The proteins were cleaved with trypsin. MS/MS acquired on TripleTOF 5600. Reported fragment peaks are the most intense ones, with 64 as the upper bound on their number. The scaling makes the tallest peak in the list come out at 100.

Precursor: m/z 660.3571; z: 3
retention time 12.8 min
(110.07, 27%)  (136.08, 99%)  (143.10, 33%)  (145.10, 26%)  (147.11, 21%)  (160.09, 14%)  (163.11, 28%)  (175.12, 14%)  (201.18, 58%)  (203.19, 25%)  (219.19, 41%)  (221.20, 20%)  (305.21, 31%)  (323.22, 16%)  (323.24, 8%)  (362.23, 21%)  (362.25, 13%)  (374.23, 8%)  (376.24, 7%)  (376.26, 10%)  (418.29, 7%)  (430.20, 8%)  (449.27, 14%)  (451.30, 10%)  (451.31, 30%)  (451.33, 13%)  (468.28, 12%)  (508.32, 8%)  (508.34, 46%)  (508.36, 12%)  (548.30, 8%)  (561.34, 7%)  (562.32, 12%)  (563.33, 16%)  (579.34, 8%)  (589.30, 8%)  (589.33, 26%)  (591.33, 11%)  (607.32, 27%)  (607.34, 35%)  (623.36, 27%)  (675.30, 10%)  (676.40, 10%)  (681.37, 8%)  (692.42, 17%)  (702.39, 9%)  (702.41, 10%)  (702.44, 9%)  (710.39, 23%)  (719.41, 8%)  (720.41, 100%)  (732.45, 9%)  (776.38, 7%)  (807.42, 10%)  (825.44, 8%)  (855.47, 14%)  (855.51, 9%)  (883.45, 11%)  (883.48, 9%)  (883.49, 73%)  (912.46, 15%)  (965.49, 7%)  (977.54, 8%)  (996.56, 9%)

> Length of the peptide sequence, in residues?
Length: 14 residues.

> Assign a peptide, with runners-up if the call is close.
(itraq8)-GSGTLYLASDSN(deam)GK(itraq8)
Match probability: 99%

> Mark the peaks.
720.41,b5
136.08,imm(Y)
508.34,y2
607.34,b4
305.21,whole tag
451.31,y1
623.36,y3
589.33,b4-H2O
710.39,y4
362.23,b1
692.42,a5
912.46,y6
449.27,b2
702.41,b5-H2O
807.42,y5-H2O
996.56,b7
883.48,b6
579.34,a4
825.44,y5
965.49,y7-H2O

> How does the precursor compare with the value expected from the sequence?
The m/z calculates to 660.3562, so the error is +1.3 ppm.